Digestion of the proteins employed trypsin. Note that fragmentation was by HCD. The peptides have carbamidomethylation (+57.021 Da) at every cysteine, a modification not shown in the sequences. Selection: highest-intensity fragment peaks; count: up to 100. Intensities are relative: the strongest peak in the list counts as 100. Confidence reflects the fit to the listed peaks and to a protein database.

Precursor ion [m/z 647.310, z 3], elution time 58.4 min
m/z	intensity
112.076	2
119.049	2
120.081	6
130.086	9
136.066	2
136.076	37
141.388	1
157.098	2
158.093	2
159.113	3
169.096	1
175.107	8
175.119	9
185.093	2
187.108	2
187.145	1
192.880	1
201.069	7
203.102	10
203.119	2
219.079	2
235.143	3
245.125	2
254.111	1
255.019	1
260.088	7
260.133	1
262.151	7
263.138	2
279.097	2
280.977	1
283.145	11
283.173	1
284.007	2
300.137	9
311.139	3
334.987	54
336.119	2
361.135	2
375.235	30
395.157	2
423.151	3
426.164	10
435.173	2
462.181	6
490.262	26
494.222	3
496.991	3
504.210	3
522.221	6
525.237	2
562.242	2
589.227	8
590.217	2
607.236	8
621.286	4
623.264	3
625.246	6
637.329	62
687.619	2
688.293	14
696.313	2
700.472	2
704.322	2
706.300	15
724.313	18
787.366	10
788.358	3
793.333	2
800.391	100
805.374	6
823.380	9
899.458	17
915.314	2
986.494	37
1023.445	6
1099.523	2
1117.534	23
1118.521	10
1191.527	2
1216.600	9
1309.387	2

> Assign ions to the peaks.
{"y1": 175.119, "y2": 262.151, "y3": 375.235, "y4": 490.262, "y5": 637.329, "y6": 800.391, "y7": 899.458, "y8": 986.494, "y9": 1117.534, "y10": 1216.600, "b2": 203.102, "b5": 462.181, "b6": 625.246, "b7": 724.313, "b8": 823.380, "y1-NH3": 158.093, "y2-NH3": 245.125, "y9-H2O": 1099.523, "b2-H2O": 185.093, "b6-H2O": 607.236, "b7-H2O": 706.300, "b8-H2O": 805.374, "b10-H2O": 1023.445, "a2": 175.107, "internal-SV-CO": 159.113, "internal-SV-H2O": 169.096, "internal-SV": 187.108, "internal-MS-H2O": 201.069, "internal-MS": 219.079, "internal-YV-CO": 235.143, "internal-SGD": 260.088, "internal-YV": 263.138, "internal-DY": 279.097, "internal-YF-CO": 283.145, "internal-YF": 311.139, "internal-GDY": 336.119, "internal-TSGD": 361.135, "internal-SGDY": 423.151, "internal-YFD": 426.164, "internal-VYFD": 525.237, "F immonium": 120.081, "Y immonium": 136.076}

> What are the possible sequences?
TTSGDYVVMSVYFDLSR
Confidence in the match: secure
Alternatives: nothing close

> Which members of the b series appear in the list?
b2, b5, b6, b7 and b8.

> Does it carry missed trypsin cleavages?
No missed sites.

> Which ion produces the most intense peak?
The ion y6 accounts for m/z 800.391: the last 6 residues (YFDLSR), charge 1+.